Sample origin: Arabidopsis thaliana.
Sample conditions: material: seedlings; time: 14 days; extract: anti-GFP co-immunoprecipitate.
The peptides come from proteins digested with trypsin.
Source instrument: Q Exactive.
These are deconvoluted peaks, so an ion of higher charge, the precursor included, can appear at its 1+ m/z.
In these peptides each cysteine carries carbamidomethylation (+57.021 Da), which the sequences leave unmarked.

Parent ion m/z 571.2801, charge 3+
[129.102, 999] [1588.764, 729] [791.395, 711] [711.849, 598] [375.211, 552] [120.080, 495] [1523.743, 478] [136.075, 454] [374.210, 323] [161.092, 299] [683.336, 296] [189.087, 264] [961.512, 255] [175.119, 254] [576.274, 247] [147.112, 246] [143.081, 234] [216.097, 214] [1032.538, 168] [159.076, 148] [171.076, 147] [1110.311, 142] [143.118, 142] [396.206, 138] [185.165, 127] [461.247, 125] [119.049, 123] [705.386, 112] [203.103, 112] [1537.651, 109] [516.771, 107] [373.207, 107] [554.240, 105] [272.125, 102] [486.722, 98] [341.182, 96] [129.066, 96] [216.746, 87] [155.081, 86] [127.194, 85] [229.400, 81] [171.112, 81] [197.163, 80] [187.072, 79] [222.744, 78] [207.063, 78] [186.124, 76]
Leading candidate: STTGGFEAGISKDGQTR
Conf.: secure
Modified residues: none | Theoretical neutral mass: 1710.8173 Da | Mass error: +0.7 ppm | Bonds covered: 9 of 16 | Observed mass: 1710.818 Da | Residues the ladder does not order: S1-T2, G5-E7, G9-I10, S11-K12, G14-T16
Assigned peaks: 791.395: y7, 711.849: y14^2+, 120.080: immonium F, 1523.743: y15, 161.092: a2, 683.336: y13^2+, 189.087: b2, 961.512: y9, 175.119: y1, 576.274: y5, 216.097: int. TGG, 1032.538: y10, 159.076: int. TG, 171.076: b2-H2O, 143.118: int. GI-CO, 396.206: y7^2+, 461.247: y4, 203.103: int. TT, 516.771: y10^2+, 272.125: b3-H2O, 129.066: int. AG, 171.112: int. GI